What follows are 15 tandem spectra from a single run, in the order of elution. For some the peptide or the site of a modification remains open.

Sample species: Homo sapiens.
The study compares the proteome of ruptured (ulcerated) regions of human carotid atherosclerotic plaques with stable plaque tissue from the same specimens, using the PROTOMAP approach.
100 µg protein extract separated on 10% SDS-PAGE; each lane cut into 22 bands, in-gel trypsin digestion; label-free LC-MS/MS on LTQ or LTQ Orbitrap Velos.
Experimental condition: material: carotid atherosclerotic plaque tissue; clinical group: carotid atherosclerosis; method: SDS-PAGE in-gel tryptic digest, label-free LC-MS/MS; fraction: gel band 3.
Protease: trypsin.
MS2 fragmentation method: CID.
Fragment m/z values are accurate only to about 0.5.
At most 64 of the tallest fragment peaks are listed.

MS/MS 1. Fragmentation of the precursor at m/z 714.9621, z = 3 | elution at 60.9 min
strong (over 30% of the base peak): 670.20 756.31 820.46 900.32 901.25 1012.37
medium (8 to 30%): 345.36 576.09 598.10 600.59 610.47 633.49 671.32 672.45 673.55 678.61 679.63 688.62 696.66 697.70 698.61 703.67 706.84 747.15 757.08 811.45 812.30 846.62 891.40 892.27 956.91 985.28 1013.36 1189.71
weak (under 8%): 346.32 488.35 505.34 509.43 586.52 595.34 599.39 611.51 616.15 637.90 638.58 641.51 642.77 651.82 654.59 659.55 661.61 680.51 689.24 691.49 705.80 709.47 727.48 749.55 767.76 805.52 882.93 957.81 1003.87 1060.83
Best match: C[Propionamide]GIC[Carbamidomethyl]QGDGSSC[Carbamidomethyl]THVTGNYR - 0.70; or anything else - 0.30
Fragment annotation: y16^2 = 900.32, y14^2 = 756.31, y12^2 = 670.20, b3 = 345.36, y5 = 610.47, y17^2 = 956.91, y16^3 = 600.59, y18^2 or b18^2 = 985.28, y10^2 = 598.10, b16^2 or y7 = 846.62, b5-NH3 = 616.15, y11^2 = 641.51, y5 M+1 = 611.51, y4 = 509.43, y13^2 = 727.48, b4 = 505.34

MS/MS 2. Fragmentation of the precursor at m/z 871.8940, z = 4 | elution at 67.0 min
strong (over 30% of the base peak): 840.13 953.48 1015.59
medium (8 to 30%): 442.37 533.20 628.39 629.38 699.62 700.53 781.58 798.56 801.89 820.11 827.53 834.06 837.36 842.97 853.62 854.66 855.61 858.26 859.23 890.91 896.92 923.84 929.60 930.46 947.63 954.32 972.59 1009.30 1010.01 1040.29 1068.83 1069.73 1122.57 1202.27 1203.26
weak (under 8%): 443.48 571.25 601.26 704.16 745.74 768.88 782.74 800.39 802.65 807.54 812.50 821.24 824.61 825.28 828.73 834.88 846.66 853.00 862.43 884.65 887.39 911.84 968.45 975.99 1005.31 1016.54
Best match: GDFGHVGQP[Oxidation]GPP[Oxidation]GEDGERGAEGPP[Oxidation]GPTGQAGEP[Oxidation]GPR - 0.25; or anything else - 0.75
Fragment annotation: b30^3 = 953.48, y26^3 = 840.13, b32^3 = 1015.59, y6 = 628.39, b25^2 = 1202.27, b22^2 = 1068.83, y4 = 442.37, y7 = 699.62, y6 M+1 = 629.38, b21^2 = 1040.29, b8 = 798.56, y8 = 827.53, y12-NH3 = 1122.57, y7 M+1 = 700.53, y15^2 = 704.16, y4 M+1 = 443.48, y9 = 884.65, y5 = 571.25

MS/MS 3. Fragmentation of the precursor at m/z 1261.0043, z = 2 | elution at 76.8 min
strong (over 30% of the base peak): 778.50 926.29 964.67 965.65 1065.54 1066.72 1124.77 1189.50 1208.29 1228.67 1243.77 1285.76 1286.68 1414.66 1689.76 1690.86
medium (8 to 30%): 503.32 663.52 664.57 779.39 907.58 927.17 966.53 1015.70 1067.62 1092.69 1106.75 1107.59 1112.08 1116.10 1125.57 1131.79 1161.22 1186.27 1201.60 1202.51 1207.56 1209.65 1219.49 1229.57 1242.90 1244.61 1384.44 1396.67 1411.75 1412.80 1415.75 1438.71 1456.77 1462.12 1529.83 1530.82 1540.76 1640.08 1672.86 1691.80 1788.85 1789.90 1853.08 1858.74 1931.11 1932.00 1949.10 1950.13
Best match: C[Propionamide]VNGQC[Carbamidomethyl]VC[Carbamidomethyl]DEGYTGEDC[Carbamidomethyl]SQLR - 0.70; or anything else - 0.30
Fragment annotation: y9 = 1065.54, y8 = 964.67, y14 = 1689.76, y11 = 1285.76, y19^2 = 1124.77, y14 M+1 = 1690.86, y9 M+1 = 1066.72, y12 = 1414.66, y11 M+1 = 1286.68, y6 = 778.50, y10 = 1228.67, y8 M+1 = 965.65, y13 = 1529.83, b9 = 1107.59, y14-NH3 = 1672.86, y15 = 1788.85, y10 M+1 = 1229.57, y15 M+1 = 1789.90, y13 M+1 = 1530.82, y5 = 663.52, y12 M+1 = 1415.75, b12-H2O = 1438.71, b16 = 1858.74, y6 M+1 = 779.39, b13-NH3 = 1540.76, b10-NH3 = 1219.49, y5 M+1 = 664.57, y7 = 907.58, y4 = 503.32, b12 = 1456.77

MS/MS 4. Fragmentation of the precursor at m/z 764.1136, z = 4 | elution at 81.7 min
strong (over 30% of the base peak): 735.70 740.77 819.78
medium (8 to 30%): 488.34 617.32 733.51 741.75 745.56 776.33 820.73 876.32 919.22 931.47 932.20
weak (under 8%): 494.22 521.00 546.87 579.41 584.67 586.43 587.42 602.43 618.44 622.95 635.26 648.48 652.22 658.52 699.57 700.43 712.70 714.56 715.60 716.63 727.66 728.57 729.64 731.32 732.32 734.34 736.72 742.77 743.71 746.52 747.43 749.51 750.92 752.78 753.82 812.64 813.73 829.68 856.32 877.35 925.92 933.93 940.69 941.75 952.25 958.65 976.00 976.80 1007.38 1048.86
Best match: KALDSNSLENDDLSAPGREPGHFN[Deamidated]PESR - 0.30; or KALDSNSLENDDLSAPGR[Deamidated]EPGHFNPESR - 0.20; or KALDSNSLEN[Deamidated]DDLSAPGREPGHFNPESR - 0.05; or anything else - 0.45
Fragment annotation (top candidate): y13^2 = 740.77, y15^2 = 819.78, y16^2 or y24^3 = 876.32, y14^2 = 776.33, y4 = 488.34, b26^3 = 931.47

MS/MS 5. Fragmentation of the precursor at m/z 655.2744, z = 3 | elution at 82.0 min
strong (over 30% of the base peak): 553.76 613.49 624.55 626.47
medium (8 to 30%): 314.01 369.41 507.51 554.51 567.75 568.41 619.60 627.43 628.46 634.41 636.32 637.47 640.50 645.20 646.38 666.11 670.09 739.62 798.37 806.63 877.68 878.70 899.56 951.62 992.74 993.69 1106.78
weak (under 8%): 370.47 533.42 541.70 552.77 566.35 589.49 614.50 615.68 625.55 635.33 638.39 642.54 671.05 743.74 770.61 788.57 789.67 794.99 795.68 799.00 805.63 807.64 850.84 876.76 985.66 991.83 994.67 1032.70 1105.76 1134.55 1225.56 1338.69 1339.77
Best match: unknown

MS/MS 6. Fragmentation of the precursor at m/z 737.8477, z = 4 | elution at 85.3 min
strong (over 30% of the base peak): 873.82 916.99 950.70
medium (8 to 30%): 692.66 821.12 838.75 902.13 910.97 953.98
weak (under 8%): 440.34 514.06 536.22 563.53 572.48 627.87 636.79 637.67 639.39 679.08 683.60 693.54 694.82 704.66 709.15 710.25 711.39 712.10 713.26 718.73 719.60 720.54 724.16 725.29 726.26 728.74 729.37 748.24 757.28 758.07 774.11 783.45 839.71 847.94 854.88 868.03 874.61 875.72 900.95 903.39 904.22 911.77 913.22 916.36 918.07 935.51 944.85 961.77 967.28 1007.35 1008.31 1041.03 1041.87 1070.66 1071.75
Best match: VTEGTIREEQ[Deamidated]EYEEEVEEEPRPAAK - 0.40; or VTEGTIR[Deamidated]EEQEYEEEVEEEPRPAAK - 0.10; or anything else - 0.50
Fragment annotation (top candidate): y23^3 = 916.99, y22^3 = 873.82, y24^3 = 950.70, y12^2 = 692.66, y20^3 = 821.12, y14^2 or b14-H2O^2 = 838.75, y6 = 639.39

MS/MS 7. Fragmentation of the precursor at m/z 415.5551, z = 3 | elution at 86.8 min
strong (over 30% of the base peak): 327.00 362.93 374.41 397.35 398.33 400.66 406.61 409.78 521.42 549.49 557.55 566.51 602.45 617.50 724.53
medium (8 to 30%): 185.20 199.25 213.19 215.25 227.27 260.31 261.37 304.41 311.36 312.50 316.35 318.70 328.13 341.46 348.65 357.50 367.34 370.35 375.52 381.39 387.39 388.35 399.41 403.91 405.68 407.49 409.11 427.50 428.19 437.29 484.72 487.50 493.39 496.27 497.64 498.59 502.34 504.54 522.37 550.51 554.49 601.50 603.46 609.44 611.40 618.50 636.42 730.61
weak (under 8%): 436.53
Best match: unknown

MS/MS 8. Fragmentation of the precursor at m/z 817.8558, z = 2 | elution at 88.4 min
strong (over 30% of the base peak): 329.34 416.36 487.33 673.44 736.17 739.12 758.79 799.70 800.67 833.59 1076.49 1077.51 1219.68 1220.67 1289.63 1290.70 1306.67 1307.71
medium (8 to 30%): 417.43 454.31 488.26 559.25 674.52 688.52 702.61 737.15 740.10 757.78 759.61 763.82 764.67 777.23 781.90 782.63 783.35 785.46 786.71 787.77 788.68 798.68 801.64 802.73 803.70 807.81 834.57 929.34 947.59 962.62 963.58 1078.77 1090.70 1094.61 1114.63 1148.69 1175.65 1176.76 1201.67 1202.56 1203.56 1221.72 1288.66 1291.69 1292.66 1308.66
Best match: GC[Propionamide]IDVNEC[Carbamidomethyl]WASPGR - 0.70; or anything else - 0.30
Fragment annotation: y9 = 1076.49, y4 = 416.36, y3 = 329.34, b11 = 1306.67, b10 = 1219.68, y9 M+1 = 1077.51, b11 M+1 = 1307.71, y11 = 1290.70, y5 = 487.33, y6 or b6 = 673.44, b10 M+1 = 1220.67, y7 = 833.59, y12^2 = 702.61, y8 or b8 = 962.62, b5 = 559.25, b10-NH3 = 1202.56, y11 M+1 = 1291.69, b11-H2O = 1288.66, b9 = 1148.69, y10 = 1175.65, y4 M+1 = 417.43, y5 M+1 = 488.26, b10-H2O = 1201.67, b10-NH3 M+1 = 1203.56, y7 M+1 = 834.57, b7-NH3 = 785.46, y10 M+1 = 1176.76

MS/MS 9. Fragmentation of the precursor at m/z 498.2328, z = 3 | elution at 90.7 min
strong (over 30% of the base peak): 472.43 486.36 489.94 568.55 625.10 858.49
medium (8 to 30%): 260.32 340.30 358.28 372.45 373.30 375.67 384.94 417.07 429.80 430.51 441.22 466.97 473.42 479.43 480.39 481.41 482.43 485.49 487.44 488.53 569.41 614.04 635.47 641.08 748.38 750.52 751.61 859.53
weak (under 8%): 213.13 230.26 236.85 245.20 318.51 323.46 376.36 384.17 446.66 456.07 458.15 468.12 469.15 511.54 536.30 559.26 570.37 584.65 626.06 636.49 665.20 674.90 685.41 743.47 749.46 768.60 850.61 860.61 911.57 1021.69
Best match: C[Pyro-carbamidomethyl]TLKPC[Carbamidomethyl]DYPDIK - 0.90
Fragment annotation: y9^2 = 568.55, y4 = 472.43, b4 = 486.36, y10^2 = 625.10, b7 = 858.49, y4 M+1 = 473.42, y6 = 750.52, y5 = 635.47, b4 M+1 = 487.44, b6^2 = 372.45, b3 = 358.28, b7 M+1 = 859.53, b3-H2O = 340.30, y2 = 260.32, b7^2 = 429.80, y6^2 = 375.67, y10^3 = 417.07, y6 M+1 = 751.61, y4^2 = 236.85, y7^2 = 456.07, y5 M+1 = 636.49, b6 = 743.47, b8^2 = 511.54, b2 = 245.20

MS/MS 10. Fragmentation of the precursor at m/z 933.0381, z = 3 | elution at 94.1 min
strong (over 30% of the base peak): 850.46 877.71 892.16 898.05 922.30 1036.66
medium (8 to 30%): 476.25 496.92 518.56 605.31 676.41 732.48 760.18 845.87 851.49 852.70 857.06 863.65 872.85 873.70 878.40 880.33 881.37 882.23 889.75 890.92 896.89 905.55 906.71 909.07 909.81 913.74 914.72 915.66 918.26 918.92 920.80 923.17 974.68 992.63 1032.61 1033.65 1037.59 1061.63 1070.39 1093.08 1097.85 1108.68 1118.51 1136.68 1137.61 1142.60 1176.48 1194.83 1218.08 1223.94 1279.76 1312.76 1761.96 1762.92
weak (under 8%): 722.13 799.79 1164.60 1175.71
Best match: LNM[Oxidation]QTGATEDDYYDGAWC[Propionamide]AEDDAR - 0.40; or anything else - 0.60
Fragment annotation: y7 = 850.46, y8 = 1036.66, y19^2 = 1097.85, y6 = 676.41, b18^2 = 1061.63, b17^2 = 974.68, b16^2 = 881.37, b16 = 1761.96, y7 M+1 = 851.49, y8 M+1 = 1037.59, y5 = 605.31, b15^2 = 845.87, b13^2 = 760.18, y11 = 1279.76, b16 M+1 = 1762.92, y17^2 = 1033.65, b7 = 732.48, y4 = 476.25, y10 = 1164.60, b11-NH3 = 1175.71, y12^2 = 722.13

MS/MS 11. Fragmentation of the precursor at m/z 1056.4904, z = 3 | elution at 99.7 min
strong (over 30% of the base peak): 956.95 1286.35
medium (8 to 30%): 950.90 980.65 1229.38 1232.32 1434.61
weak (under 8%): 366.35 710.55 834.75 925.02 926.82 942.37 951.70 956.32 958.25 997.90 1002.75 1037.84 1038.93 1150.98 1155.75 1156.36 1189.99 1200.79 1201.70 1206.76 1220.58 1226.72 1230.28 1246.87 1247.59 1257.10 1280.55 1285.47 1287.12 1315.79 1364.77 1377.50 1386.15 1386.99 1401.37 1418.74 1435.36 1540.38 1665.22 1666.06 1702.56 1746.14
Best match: DLAPPSEPSESFQ[Deamidated]EHTVDGENQIVFTHR - 0.25; or DLAPPSEPSESFQEHTVDGEN[Deamidated]QIVFTHR - 0.10; or anything else - 0.65
Fragment annotation (top candidate): y25^3 = 956.95, y25^2 = 1434.61, y25-H2O^3 = 950.90, y26^3 = 980.65, y21^2 = 1229.38, y24^2 = 1386.15, y16^2 = 956.32

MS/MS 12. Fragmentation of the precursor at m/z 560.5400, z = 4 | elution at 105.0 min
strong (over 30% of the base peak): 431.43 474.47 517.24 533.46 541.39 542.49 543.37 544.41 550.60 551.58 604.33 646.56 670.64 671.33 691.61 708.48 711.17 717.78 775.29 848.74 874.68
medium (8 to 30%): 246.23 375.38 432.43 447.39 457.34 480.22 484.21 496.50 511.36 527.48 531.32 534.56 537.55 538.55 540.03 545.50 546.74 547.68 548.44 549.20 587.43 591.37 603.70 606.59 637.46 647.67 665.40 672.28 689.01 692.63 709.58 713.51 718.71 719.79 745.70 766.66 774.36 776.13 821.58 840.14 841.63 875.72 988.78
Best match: not identified

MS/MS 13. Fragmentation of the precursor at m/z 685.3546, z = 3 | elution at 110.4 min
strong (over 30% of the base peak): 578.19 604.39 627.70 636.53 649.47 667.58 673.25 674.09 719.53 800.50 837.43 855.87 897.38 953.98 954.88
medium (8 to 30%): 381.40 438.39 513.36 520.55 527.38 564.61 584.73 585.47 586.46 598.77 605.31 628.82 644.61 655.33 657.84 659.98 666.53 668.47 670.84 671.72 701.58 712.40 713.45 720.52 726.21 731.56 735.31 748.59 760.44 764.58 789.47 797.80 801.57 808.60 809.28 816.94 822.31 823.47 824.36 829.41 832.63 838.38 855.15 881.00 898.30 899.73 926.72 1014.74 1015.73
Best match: KLGDVSPTQ[Deamidated]IDVSQFGSFK - 0.75; or anything else - 0.25
Fragment annotation: y7 = 800.50, b12^2 = 627.70, b11^2 = 578.19, b16^2 = 837.43, y5 = 585.47, b14^2 = 735.31, y7 M+1 = 801.57, y6 = 713.45, b17^2 = 881.00, y3 = 381.40, b5 = 513.36, y4 = 438.39, y10^2 = 564.61

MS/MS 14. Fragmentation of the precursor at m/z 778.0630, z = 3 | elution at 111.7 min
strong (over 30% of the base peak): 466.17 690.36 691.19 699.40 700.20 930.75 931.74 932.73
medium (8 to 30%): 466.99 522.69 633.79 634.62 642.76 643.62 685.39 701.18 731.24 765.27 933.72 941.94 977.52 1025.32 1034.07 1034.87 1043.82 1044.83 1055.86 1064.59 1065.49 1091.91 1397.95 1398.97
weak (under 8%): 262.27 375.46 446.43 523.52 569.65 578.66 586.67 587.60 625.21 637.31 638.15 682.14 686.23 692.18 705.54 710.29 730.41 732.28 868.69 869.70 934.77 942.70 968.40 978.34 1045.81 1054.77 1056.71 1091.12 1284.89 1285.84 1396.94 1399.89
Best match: not identified

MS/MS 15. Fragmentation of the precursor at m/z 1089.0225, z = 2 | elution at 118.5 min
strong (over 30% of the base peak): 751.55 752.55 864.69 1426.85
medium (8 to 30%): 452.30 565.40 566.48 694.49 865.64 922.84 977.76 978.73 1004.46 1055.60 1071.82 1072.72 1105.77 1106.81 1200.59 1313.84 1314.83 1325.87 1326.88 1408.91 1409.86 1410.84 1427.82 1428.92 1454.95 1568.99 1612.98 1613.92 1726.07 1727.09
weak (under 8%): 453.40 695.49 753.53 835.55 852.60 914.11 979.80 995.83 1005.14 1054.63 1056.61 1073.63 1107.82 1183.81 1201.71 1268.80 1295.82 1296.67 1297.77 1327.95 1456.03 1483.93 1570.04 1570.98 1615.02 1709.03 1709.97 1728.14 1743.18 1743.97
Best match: AVYTC[Propionamide]NEGYQLLGEINYR - 0.85; or anything else - 0.15
Fragment annotation: y6 = 751.55, b12 = 1426.85, y7 = 864.69, y6 M+1 = 752.55, y16^2 = 1004.46, y4 = 565.40, b12 M+1 = 1427.82, y11 = 1325.87, y8 = 977.76, y9 = 1105.77, y3 = 452.30, y15^2 = 922.84, b9 = 1072.72, b12-NH3 = 1409.86, y11 M+1 = 1326.88, b11 = 1313.84, y7 M+1 = 865.64, b15 = 1726.07, b15 M+1 = 1727.09, y9 M+1 = 1106.81, y8 M+1 = 978.73, b14 = 1612.98, b10 = 1200.59, b14 M+1 = 1613.92, y13 = 1568.99, y5 = 694.49, b12-NH3 M+1 = 1410.84, b12-H2O = 1408.91, y4 M+1 = 566.48, y12 = 1454.95, b11 M+1 = 1314.83, b9-NH3 = 1055.60, b11-NH3 = 1296.67, y13 M+1 = 1570.04, y10 = 1268.80, b10 M+1 = 1201.71, y12 M+1 = 1456.03, b7 = 852.60, b15-NH3 = 1709.03, b10-NH3 = 1183.81, b11-H2O = 1295.82, b7-NH3 = 835.55, y3 M+1 = 453.40, b13 = 1483.93, b9 M+1 = 1073.63, b9-NH3 M+1 = 1056.61, b11-NH3 M+1 = 1297.77, b9-H2O = 1054.63, b15-NH3 M+1 = 1709.97, y14 = 1743.18